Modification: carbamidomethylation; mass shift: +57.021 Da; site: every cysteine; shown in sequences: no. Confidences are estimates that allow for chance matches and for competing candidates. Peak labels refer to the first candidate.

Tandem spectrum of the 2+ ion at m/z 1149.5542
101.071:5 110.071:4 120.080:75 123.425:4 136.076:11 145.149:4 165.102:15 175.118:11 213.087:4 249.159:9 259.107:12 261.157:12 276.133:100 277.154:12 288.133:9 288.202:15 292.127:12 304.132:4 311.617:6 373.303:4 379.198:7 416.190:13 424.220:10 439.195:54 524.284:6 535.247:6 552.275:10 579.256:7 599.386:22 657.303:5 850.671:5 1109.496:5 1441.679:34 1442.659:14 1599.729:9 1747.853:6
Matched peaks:
| m/z | ion |
|---|---|
| 101.071 | imm Q |
| 120.080 | imm F |
| 136.076 | imm Y |
| 175.118 | y1 |
| 213.087 | int PD |
| 249.159 | int YL-CO |
| 259.107 | b2-NH3 |
| 261.157 | int LF |
| 276.133 | b2 |
| 277.154 | int YL |
| 288.202 | y2 |
| 292.127 | int QY |
| 424.220 | int YLF |
| 439.195 | b3 |
| 524.284 | a4 |
| 535.247 | b4-NH3 |
| 552.275 | b4 |
| 599.386 | y5 |
| 1441.679 | y13 |
Top hit: FQYLFSAPDTDNEGNPTILR [90%]
Modified residues: none | Elemental formula: C103H152N26O34 | Matched intensity: 78% | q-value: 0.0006 | Residues the ladder does not order: F1-Q2, F5-A7, P8-N15, P16-I18

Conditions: The digesting enzyme was trypsin. The measurements were made on Q Exactive. Peaks come from MaxQuant's processed lists, in which most multiply charged fragments are given as 1+.